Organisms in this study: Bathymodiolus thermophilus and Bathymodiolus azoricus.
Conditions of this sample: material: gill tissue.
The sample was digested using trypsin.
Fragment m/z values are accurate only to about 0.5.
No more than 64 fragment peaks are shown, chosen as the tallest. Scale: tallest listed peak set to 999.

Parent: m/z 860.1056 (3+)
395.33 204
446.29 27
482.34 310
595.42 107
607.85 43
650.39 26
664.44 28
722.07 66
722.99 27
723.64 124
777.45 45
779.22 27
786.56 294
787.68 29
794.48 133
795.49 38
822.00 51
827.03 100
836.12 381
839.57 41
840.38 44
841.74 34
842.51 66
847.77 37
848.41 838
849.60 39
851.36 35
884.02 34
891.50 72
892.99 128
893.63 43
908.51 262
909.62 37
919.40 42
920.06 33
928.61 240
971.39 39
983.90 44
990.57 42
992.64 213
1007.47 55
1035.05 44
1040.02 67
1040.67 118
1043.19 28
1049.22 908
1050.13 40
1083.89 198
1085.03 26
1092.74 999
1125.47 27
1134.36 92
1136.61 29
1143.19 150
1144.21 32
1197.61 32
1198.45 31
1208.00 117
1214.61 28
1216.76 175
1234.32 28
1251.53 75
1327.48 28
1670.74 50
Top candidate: ALTEDEQLAKDIDEVNAQISTFK
Confidence in the match: 99%
Other possibilities: n/a
Elemental formula: C111H180N28O42; Calculated mass: 2577.2810 Da; Precursor mass error: +5.4 ppm; Matched intensity: 71%; Bond coverage: 13 of 22; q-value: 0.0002; Neutral mass: 2577.295 Da; Stretches of unproven order: A1-A9, K10-D11
Assignments: {"y3": 395.33, "y4": 482.34, "y5": 595.42, "b11^2+": 607.85, "b12^2+": 664.44, "y6": 723.64, "b14^2+": 786.56, "y7": 794.48, "b15-18^2+": 827.03, "b15^2+": 836.12, "b16-18^2+": 884.02, "y8-17": 891.50, "b16^2+": 892.99, "y8": 908.51, "y8 M+1": 909.62, "b17^2+": 928.61, "b9": 971.39, "y9-17": 990.57, "b18^2+": 992.64, "b19^2+": 1049.22, "b20-18^2+": 1083.89, "b20^2+": 1092.74, "b21-18^2+": 1134.36, "y10": 1136.61, "b21^2+": 1143.19, "b22-18^2+ or b22-17^2+": 1208.00, "b11": 1214.61, "b22^2+": 1216.76, "b15": 1670.74}